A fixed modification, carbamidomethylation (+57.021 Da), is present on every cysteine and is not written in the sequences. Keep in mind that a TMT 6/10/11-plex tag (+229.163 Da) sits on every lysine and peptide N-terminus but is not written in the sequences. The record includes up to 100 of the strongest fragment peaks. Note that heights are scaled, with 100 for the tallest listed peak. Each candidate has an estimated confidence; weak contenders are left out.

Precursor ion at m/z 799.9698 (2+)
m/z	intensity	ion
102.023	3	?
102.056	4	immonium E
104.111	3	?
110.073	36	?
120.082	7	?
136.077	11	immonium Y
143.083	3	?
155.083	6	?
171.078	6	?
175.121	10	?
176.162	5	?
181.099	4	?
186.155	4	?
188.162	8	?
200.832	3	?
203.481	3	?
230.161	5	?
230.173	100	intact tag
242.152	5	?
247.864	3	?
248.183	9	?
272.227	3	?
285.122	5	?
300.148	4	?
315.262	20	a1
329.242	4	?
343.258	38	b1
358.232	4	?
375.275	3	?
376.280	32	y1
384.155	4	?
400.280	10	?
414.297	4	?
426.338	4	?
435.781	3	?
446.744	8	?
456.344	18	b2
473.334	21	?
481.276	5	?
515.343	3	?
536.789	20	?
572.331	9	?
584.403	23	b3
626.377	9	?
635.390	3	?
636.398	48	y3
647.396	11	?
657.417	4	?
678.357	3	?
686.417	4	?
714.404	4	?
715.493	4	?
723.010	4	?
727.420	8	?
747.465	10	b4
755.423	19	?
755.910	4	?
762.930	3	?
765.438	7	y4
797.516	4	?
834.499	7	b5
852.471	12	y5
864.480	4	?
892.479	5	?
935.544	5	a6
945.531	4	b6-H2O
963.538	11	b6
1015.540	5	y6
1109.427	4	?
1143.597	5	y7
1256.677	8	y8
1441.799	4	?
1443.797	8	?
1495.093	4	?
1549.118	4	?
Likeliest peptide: ILQYSEPYK
Confidence in the match: 0.99
Alternatives: none
PTMs: only the fixed ones
Chemical formula: C70[13C]8H121N13[15N]2O20
Error: +8.1 ppm
Share of listed intensity explained: 51%
Backbone bonds with an ion: 7 of 8
Observed mass: 1597.925 Da
Stretches of unproven order: P7-Y8

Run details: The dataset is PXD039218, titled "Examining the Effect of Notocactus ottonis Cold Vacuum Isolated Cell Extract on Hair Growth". Experimental condition: organism: Mus musculus; material: skin; treatment: vehicle (propylene glycol, ethanol, water); time: 1 week; fraction: 4. Peptides were generated by digestion with trypsin. Tandem mass spectra were obtained on Q Exactive by means of HCD fragmentation.